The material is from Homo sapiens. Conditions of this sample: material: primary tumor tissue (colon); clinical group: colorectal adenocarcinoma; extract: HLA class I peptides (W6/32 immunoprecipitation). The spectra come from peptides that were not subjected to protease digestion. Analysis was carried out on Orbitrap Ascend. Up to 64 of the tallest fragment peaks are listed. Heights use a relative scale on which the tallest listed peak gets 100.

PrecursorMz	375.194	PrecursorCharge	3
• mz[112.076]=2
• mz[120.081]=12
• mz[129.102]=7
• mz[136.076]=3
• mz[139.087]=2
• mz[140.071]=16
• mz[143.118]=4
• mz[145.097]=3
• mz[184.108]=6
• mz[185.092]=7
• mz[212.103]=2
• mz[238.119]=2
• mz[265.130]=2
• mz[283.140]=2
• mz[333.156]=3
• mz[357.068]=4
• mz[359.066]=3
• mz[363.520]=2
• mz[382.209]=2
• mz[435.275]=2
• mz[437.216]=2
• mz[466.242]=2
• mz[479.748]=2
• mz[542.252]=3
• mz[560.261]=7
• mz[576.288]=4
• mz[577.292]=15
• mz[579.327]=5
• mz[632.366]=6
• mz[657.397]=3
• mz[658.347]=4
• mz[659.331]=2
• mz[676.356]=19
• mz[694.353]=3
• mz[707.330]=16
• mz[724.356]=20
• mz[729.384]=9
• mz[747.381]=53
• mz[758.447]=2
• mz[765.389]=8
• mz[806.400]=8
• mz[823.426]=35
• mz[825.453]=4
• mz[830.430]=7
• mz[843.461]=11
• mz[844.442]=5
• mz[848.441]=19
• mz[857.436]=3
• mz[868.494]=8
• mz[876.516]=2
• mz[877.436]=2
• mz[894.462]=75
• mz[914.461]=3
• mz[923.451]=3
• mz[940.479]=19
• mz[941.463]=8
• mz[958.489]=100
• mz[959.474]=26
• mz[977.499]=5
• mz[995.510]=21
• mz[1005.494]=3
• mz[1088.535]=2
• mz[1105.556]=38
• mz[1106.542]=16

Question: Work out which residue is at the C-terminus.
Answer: Phenylalanine (F).

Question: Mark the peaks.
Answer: 437.22 y3, 724.36 y5, 823.43 y6, 894.46 y7, 995.51 y8, 843.46 b7, 958.49 b8, 479.75 b8²⁺, 576.29 y4-NH3, 707.33 y5-NH3, 806.40 y6-NH3, 877.44 y7-NH3, 977.50 y8-H2O, 212.10 b2-H2O, 283.14 b3-H2O, 382.21 b4-H2O, 825.45 b7-H2O, 940.48 b8-H2O, 941.46 b8-NH3, 120.08 imm F

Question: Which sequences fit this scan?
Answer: QTAVMRRDF
Match confidence: secure, 99%
Another precursor seems to contribute: KTKADGSFRL/3 at m/z 374.88, with 435.28 y3, 579.33 y5, 694.35 y6, 765.39 y7